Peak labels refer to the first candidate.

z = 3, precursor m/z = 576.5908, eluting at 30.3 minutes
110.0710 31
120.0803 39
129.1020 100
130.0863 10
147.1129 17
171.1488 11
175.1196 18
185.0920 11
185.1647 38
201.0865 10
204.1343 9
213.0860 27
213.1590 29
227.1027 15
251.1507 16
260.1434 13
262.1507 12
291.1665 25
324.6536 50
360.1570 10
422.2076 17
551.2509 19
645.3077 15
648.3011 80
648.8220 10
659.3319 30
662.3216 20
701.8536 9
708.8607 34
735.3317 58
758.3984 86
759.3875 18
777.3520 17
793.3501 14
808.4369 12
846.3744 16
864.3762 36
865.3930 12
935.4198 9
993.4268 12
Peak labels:
147.11: y1
204.13: y2
291.17: y3
422.21: y4
551.25: y5
648.30: y6
324.65: y6++
735.33: y7
935.42: y9
260.14: b2
793.35: b7
993.43: b9
129.10: y1-H2O
130.09: y1-NH3
846.37: b8-H2O
185.09: int. SP
201.09: int. AE
213.09: int. PD
227.10: int. PE
360.16: int. PDF
120.08: imm F
ID: MKPDFSSAESPEMSGK
ID confidence: near certain, 99%
PTMs: none; Molecular formula: C72H114N18O27S2; Calculated monoisotopic mass: 1726.7542 Da; Error: -2.1 ppm; Share of listed intensity explained: 55%; Backbone bonds with an ion: 9 of 15; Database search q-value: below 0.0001; Protein match: Dehydrogenase/reductase SDR family member 1 (Dhrs1, Q99L04); Location: 219-234; Observed mass: 1726.751 Da

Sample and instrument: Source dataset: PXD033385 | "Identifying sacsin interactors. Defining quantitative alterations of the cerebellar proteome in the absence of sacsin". Organisms in this study: Homo sapiens and Mus musculus. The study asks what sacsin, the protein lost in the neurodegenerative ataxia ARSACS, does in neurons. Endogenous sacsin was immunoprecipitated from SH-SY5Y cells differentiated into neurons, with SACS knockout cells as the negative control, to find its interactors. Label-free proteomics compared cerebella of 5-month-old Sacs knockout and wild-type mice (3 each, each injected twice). Sample conditions: strain: C57BL/6; material: cerebellum; genotype: wild type; extract: whole tissue lysate (8 M urea); method: Orbitrap Exploris 480. The digest was prepared with trypsin. Fragmentation by HCD.